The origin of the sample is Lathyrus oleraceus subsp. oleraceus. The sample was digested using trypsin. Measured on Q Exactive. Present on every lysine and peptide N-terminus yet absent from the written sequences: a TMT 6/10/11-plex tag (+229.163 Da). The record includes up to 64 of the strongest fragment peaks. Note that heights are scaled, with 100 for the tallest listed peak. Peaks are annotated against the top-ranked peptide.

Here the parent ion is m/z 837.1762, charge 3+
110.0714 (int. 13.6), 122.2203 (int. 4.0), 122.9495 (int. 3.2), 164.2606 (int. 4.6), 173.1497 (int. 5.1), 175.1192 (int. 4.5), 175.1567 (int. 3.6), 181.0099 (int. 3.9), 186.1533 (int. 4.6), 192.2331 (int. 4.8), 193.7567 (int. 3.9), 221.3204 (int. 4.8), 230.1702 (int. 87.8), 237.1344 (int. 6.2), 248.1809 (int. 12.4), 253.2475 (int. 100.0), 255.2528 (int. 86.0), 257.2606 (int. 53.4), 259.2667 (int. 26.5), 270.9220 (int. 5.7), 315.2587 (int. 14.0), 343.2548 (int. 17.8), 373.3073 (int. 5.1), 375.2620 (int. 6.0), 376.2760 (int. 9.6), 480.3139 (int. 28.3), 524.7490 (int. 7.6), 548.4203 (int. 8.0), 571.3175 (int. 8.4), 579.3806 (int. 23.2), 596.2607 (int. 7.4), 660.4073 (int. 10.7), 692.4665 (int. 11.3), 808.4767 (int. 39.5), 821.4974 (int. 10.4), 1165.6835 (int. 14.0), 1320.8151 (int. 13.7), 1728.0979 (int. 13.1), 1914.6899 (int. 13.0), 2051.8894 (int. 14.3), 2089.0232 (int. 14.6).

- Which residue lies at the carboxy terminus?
  Lysine, i.e. K.

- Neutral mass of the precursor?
  The m/z less the proton mass (1.00728), all multiplied by 3, is 2508.507 Da.

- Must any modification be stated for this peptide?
  Nope.

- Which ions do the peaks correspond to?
  230.1702 tag ion
808.4767 y5
480.3139 b2
579.3806 b3
343.2548 b1
315.2587 a1
110.0714 imm(H)
692.4665 b4
660.4073 y8++
376.2760 y1

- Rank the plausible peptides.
  LHVIELGAQPGKPSFTK [confident, 99%]

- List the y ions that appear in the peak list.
  y1, y5 and y8.

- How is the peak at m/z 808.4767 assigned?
  The signal at m/z 808.4767 is annotated y5: the last 5 residues (PSFTK), charge 1+.

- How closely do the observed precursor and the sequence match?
  Calculated m/z: 837.1752; error: +1.2 ppm.